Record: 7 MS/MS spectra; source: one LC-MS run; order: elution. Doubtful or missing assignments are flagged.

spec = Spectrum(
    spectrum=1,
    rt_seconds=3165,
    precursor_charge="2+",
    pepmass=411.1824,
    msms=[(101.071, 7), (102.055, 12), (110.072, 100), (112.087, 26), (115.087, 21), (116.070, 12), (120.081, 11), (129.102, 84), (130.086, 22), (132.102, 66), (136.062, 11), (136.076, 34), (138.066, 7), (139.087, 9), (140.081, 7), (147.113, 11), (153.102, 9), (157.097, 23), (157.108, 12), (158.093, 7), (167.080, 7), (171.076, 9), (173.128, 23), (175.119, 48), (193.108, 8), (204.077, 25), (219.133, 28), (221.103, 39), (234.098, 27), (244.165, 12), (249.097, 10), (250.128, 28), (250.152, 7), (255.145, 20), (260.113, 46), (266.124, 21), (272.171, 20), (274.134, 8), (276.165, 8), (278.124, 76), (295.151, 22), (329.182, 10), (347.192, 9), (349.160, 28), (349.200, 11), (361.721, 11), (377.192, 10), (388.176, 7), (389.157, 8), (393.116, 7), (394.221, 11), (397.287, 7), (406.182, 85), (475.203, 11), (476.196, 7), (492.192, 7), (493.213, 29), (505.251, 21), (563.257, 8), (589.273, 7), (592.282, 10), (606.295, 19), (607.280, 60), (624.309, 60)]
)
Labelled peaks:
* 110.072 = immonium H
* 129.102 = a2
* 132.102 = y1
* 624.309 = y6-H3PO4
* 219.133 = y2
* 157.097 = b2
* 505.251 = b5-H3PO4
* 329.182 = y3-H2O
* 377.192 = b4-H3PO4
* 592.282 = b6-H3PO4
* 139.087 = b2-H2O
* 347.192 = y3
* 101.071 = immonium Q
Proposed peptides:
  VGT(ph)HQSL (secure, 98%)
Elemental formula: C31H53N10O14P | Order not fixed by the main ion series: V1-G2, T3-H4

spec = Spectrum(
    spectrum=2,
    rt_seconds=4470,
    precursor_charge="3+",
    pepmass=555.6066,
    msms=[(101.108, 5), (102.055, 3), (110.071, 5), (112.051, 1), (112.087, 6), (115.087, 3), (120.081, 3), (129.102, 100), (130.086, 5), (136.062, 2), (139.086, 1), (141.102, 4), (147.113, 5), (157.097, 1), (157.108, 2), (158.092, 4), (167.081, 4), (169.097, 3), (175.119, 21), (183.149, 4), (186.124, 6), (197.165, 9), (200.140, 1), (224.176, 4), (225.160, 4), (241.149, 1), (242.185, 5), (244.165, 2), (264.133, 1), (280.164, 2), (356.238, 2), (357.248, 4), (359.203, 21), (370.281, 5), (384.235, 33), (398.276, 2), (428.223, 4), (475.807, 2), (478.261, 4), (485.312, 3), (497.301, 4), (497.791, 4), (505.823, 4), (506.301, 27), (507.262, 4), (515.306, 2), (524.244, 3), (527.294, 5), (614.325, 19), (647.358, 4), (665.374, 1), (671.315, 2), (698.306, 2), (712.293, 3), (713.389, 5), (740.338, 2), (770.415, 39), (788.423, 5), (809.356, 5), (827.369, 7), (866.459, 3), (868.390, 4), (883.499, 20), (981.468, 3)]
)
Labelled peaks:
* 129.102 = y1-H2O
* 384.235 = b3
* 112.087 = immonium R-NH3
* 147.113 = y1
* 130.086 = y1-NH3
* 242.185 = y2-H2O
* 101.108 = immonium K
* 357.248 = y3
* 647.358 = b6-H2O
* 524.244 = y4
* 866.459 = b9
* 356.238 = a3
* 698.306 = y6
* 665.374 = b6
* 241.149 = b4^2
Proposed peptides:
  RINPPSSGGTSSS(ph)PIK (favoured, 80%)
  RINPPSSGGTS(ph)SSPIK (outside chance, 5%)
  another sequence or form (outside chance, 15%)
Protein's organism: Homo sapiens

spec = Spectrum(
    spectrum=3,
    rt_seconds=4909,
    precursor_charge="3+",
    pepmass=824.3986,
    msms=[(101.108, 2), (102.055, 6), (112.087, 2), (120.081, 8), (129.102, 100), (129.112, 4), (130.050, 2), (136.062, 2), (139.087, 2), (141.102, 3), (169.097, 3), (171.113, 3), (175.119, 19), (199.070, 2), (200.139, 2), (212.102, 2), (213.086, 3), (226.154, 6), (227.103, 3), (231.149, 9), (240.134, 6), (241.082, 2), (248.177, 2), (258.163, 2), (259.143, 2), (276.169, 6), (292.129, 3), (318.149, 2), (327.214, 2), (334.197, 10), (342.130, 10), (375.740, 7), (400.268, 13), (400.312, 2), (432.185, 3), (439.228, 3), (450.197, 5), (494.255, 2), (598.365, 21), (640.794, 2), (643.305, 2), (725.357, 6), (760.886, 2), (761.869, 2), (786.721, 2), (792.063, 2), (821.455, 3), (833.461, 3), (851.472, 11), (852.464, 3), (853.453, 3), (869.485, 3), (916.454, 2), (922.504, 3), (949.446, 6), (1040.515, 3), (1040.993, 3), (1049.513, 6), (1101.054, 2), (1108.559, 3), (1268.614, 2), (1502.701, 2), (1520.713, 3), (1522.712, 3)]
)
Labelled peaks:
* 598.365 = y5
* 175.119 = y1
* 400.268 = y3
* 851.472 = y8-H3PO4
* 334.197 = y6-H3PO4^2
* 120.081 = immonium F
* 949.446 = y8
* 276.169 = b2
* 725.357 = b7
* 102.055 = immonium E
* 1049.513 = y21-H3PO4^2
* 129.112 = immonium R
* 853.453 = b8
* 292.129 = FSG internal
* 1108.559 = y11-H3PO4
* 922.504 = y9-H3PO4
* 1522.712 = b15
* 258.163 = b2-H2O
* 761.869 = b15^2
* 112.087 = immonium R-NH3
* 248.177 = a2
* 259.143 = b2-NH3
* 101.108 = a1
Proposed peptides:
  KFSGFSAKPNNSGEAPSS(ph)PTPKR (probable, 85%)
  another sequence or form (outside chance, 15%)
Elemental formula: C104H164N31O37P | Protein's organism: Homo sapiens | Order not fixed by the main ion series: K1-F2, S3-A7, P9-A15, P16-S18, P19-T20, P21-K22

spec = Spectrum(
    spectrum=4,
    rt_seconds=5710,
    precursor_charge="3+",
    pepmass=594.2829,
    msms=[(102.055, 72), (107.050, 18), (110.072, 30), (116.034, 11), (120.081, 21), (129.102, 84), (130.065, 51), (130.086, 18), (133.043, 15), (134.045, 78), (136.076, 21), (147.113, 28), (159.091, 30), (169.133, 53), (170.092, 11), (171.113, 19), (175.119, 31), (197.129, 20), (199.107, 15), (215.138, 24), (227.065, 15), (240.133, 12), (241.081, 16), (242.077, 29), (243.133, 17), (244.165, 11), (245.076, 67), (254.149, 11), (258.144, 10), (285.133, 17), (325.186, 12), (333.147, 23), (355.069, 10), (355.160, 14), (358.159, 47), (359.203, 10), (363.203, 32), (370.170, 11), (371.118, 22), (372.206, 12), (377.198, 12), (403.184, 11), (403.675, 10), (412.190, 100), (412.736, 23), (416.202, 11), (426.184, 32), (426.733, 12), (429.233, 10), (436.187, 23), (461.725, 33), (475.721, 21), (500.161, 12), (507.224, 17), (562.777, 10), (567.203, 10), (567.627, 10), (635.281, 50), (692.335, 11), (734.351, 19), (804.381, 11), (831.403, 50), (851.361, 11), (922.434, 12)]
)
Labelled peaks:
* 129.102 = y1-H2O
* 102.055 = immonium E
* 831.403 = y8
* 635.281 = y6
* 426.184 = b6^2
* 159.091 = immonium W
* 147.113 = y1
* 333.147 = b5^2
* 436.187 = y3
* 475.721 = b7^2
* 734.351 = y7
* 130.086 = y1-NH3
* 507.224 = y4
* 133.043 = immonium C(cam)
* 426.733 = b7-H3PO4^2
* 377.198 = b6-H3PO4^2
* 325.186 = PVGA internal
* 254.149 = PVG internal
* 851.361 = b6
* 416.202 = y8^2
* 258.144 = y2-H2O
Proposed peptides:
  RRT(ph)NGWVPVGAAC(cam)EK (secure, 99%)
Elemental formula: C72H118N25O24PS | Protein's organism: Homo sapiens | Order not fixed by the main ion series: R1-G5, G10-A11, C13-E14

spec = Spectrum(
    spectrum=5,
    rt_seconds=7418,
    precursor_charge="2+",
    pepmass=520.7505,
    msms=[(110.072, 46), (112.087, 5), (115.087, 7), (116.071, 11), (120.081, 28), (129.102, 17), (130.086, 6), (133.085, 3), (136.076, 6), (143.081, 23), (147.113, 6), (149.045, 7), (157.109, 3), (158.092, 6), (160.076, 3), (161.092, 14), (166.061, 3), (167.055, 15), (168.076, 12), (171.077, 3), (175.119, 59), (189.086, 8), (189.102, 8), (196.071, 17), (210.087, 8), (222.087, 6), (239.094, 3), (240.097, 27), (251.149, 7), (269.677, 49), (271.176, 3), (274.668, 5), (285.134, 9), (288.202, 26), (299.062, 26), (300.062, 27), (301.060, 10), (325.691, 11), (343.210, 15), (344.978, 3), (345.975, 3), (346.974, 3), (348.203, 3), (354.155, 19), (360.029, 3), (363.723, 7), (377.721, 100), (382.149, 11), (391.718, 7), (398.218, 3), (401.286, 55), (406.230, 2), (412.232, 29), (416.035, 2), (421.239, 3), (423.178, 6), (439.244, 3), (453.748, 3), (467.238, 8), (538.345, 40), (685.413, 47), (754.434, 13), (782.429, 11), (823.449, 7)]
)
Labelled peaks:
* 377.721 = y6-H3PO4^2
* 175.119 = y1
* 401.286 = y3
* 269.677 = y4^2
* 685.413 = y5
* 110.072 = immonium H
* 538.345 = y4
* 120.081 = immonium F
* 288.202 = y2
* 343.210 = y5^2
* 161.092 = a2
* 754.434 = y6-H3PO4
* 285.134 = FH internal
* 189.086 = b2
* 251.149 = HL internal
* 158.092 = y1-NH3
* 112.087 = immonium R-NH3
* 398.218 = FHL internal
* 421.239 = y7-H3PO4^2
* 271.176 = y2-NH3
* 171.077 = b2-H2O
* 157.109 = y1-H2O
Proposed peptides:
  TSS(ph)FHLLR (secure, 99%)
Elemental formula: C43H70N13O15P | Protein's organism: Homo sapiens | Order not fixed by the main ion series: T1-S2

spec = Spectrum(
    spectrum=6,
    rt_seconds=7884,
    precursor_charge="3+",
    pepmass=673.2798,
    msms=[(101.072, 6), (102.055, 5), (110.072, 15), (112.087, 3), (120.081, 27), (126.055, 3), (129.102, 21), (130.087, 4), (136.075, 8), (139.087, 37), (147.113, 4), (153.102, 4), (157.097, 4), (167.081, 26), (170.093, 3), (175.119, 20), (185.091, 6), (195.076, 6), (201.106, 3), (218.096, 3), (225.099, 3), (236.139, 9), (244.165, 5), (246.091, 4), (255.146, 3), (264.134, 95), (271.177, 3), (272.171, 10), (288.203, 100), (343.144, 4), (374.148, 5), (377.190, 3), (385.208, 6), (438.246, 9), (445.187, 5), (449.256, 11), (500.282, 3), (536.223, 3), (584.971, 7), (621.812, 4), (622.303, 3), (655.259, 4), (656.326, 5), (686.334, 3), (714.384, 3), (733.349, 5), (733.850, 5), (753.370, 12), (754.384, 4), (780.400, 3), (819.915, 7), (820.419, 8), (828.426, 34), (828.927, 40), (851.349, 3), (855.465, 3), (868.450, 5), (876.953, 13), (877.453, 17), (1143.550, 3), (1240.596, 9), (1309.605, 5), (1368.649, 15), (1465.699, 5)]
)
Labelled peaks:
* 120.081 = immonium F
* 175.119 = y1
* 110.072 = immonium H
* 753.370 = y7-H3PO4
* 272.171 = y2
* 438.246 = y4-H3PO4
* 136.075 = immonium Y
* 102.055 = immonium E
* 656.326 = y6-H3PO4
* 377.190 = y7-H3PO4^2
* 255.146 = y2-NH3
* 851.349 = y7
* 536.223 = y4
* 112.087 = immonium R-NH3
Proposed peptides:
  KC(cam)EHGYASSFPSMPS(ph)PR (probable, 85%)
  another sequence or form (outside chance, 15%)
Elemental formula: C83H125N24O29PS2 | Protein's organism: Homo sapiens | Order not fixed by the main ion series: K1-F10, P11-M13, P14-S15

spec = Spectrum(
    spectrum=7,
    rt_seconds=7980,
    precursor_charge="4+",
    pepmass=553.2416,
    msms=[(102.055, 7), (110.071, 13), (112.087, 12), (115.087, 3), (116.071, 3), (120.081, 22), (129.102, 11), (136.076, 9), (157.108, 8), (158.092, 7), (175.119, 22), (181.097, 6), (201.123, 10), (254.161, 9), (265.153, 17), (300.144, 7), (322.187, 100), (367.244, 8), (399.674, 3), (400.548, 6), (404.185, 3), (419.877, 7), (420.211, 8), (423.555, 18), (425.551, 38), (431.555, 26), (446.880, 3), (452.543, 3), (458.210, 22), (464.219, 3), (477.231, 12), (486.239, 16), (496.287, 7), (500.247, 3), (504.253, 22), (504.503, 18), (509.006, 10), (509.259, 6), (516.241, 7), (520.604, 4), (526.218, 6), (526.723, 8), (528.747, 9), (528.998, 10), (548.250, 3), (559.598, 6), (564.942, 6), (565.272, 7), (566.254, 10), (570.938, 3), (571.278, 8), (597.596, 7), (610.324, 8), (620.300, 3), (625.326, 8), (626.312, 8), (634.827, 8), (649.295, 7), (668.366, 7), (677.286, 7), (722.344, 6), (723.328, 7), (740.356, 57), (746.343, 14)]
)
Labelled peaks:
* 322.187 = y2
* 740.356 = b6
* 120.081 = immonium F
* 175.119 = y1
* 746.343 = y6-H3PO4
* 112.087 = immonium R-NH3
* 566.254 = y4
* 528.998 = p-H3PO4^4 isotope
* 254.161 = b2
* 528.747 = p-H3PO4^4
* 367.244 = b3
* 157.108 = y1-H2O
* 625.326 = b5
* 634.827 = b10-H3PO4^2
* 158.092 = y1-NH3
* 496.287 = b4
* 649.295 = y5-H3PO4
* 102.055 = immonium E
* 723.328 = b6-NH3
* 400.548 = b9^3
* 722.344 = b6-H2O
* 548.250 = y4-H2O
Proposed peptides:
  RPLEEDFRRS(ph)PT(ph)EDFR (secure, 99%)
Elemental formula: C88H138N28O35P2 | Protein's organism: Homo sapiens | Order not fixed by the main ion series: R1-P2, F7-R9, S10-T12, E13-D14

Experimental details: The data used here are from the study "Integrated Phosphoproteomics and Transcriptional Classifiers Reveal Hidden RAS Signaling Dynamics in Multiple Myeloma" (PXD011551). The sample was prepared from Homo sapiens. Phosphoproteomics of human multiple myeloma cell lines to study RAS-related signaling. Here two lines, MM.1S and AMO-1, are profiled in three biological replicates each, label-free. Experimental condition: health: multiple myeloma; strain: AMO-1; extract: phosphopeptide enrichment (Fe3+-IMAC). Proteins were digested with trypsin. Spectra were acquired by HCD fragmentation; the instrument was Q Exactive Plus.